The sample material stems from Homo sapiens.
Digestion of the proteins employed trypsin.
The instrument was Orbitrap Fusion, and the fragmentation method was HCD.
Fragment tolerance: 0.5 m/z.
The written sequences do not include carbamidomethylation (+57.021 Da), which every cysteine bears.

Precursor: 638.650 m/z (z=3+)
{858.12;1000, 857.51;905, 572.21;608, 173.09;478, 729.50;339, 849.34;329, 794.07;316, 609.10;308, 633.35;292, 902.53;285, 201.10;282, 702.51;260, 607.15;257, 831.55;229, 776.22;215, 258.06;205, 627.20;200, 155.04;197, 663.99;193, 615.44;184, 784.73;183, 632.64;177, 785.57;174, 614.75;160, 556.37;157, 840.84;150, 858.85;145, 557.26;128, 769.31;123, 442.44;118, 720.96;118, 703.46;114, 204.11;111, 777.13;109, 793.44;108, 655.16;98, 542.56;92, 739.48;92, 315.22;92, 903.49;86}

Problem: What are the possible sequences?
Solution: AEGAQNQGKKAEGAQNQGK
Reliability: 0.99

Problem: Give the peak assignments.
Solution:
204.11,y2
702.51,y7
831.55,y8
902.53,y9
729.50,y14^2
793.44,y15^2
857.51,y17^2
572.21,y17^3
615.44,y18^3
201.10,b2
258.06,b3
542.56,b11^2
607.15,b12^2
315.22,y3-NH3
556.37,y5-H2O
739.48,b8-NH3
173.09,a2
703.46,y7 isotope
903.49,y9 isotope

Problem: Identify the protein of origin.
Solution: Ribosome-binding protein 1 (RRBP1, Q9P2E9), residues 332 to 350.

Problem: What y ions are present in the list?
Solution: y2, y7, y8, y9, y14, y15, y17 and y18.